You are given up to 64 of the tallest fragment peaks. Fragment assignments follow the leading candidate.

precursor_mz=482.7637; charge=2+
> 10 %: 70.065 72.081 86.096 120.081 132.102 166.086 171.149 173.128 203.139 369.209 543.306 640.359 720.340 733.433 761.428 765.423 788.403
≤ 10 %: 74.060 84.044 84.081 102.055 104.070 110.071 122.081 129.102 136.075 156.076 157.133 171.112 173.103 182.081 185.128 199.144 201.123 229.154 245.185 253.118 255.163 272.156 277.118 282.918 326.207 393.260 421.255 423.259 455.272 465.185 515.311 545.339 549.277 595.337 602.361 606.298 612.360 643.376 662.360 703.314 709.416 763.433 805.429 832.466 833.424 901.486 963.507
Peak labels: imm. L/I = 86.096, imm. F = 120.081, y1 = 132.102, y2 = 245.185, b5 = 549.277, b6 = 606.298, b7-NH3 = 703.314, b7 = 720.340, a8 = 805.429, b8 = 833.424
Best match: SARFSGNLL, 98%
PTMs: none; Calculated mass: 963.5138 Da; Intensity explained: 30%; Cleavages seen: 4 of 8; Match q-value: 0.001; From protein: Protein transport protein Sec61 subunit alpha isoform 1 (SEC61A1, P61619); Residues: 309-317; Species: Homo sapiens; Neutral mass: 963.513 Da

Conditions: Species listed for the study: Homo sapiens and Human immunodeficiency virus 1. Sample details: strain: CD4.221-C*12:02; material: B lymphoblastoid cells; treatment: HIV-1 NL4-3 infection; genotype: virus wild type; time: 3 days post infection; extract: HLA class I peptides (W6/32 immunoprecipitation); fraction: odd fraction pool. The peptides were not produced by a protease digestion step. The instrument used was Q Exactive HF.